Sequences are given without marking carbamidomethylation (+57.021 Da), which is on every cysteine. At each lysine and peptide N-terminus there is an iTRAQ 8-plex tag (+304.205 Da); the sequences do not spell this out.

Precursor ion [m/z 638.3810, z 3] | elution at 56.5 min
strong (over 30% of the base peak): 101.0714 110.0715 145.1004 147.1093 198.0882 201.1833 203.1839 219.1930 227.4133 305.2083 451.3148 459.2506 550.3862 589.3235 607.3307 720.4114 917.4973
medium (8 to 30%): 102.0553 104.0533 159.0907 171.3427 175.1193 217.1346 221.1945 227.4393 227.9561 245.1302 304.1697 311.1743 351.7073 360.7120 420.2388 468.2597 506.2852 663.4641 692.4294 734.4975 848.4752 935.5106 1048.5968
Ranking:
1. SNTIQSIMAIVK | 0.99
Modified residues: only the fixed ones; Molecular formula: C70[13C]14H149N21[15N]2O24S; Intensity explained: 52%; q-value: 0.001; Residues whose order the peaks leave open: S1-N2
Fragment ions: 451.3148 (y1), 607.3307 (b3), 550.3862 (y2), 720.4114 (b4), 917.4973 (b6-H2O), 101.0714 (immonium Q), 305.2083 (cleaved tag), 589.3235 (b3-H2O), 935.5106 (b6), 848.4752 (b5), 506.2852 (b2), 104.0533 (immonium M), 663.4641 (y3), 217.1346 (int IM-CO), 245.1302 (int IM), 1048.5968 (b7), 734.4975 (y4)

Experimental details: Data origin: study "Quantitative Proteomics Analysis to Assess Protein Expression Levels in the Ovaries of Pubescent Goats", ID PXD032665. Taxonomy: Capra hircus. Experimental condition: strain: Anhui white goat; material: ovary; itraq mix: prepubertal and pubertal ovaries. Peptides were produced with trypsin as the protease. Spectra from Q Exactive HF.